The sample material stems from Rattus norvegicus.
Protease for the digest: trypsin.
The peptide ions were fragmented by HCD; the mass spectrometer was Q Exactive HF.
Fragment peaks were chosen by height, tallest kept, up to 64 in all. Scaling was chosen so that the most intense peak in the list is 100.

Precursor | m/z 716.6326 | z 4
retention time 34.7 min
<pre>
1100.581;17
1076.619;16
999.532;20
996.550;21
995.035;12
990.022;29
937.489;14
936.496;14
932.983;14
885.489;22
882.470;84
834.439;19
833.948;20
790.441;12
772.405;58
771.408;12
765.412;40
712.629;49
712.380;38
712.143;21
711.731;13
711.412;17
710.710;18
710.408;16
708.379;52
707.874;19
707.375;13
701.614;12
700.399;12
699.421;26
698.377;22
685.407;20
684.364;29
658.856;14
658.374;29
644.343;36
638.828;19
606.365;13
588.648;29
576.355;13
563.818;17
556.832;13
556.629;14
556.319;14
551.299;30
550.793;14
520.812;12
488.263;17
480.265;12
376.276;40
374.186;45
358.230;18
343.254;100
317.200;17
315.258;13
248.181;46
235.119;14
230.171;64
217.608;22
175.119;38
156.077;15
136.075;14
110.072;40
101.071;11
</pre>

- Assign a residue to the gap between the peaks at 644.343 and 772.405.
  Peak-to-peak difference 128.062; matches glutamine (Q), residue mass 128.059.

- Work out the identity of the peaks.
  m/z 175.119: y1
m/z 488.263: y7++
m/z 658.856: y10++
m/z 765.412: y12++
m/z 833.948: y13++
m/z 882.470: y14++
m/z 588.648: y14+++
m/z 990.022: y16++
m/z 343.254: b1
m/z 644.343: b4
m/z 772.405: b5
m/z 885.489: b6
m/z 999.532: b7
m/z 1100.581: b8
m/z 936.496: b15-NH3++
m/z 315.258: a1
m/z 712.380: precursor-NH3++++
m/z 235.119: PH internal
m/z 101.071: imm Q
m/z 110.072: imm H
m/z 136.075: imm Y
m/z 230.171: intact tag
m/z 712.629: precursor-NH3++++ iso1

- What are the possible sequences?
  #1 (tmt)-LQ(deam)GDQINTPHNVLVEYQQRPQR, 95%

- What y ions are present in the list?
  y1, y7, y10, y12, y13, y14 and y16.

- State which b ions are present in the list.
  b1, b4, b5, b6, b7 and b8.

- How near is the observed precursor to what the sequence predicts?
  The deviation from the calculated m/z of 716.6308 is +2.6 ppm.

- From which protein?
  Uridine phosphorylase (Upp1, Q499V1), residues 278 to 299.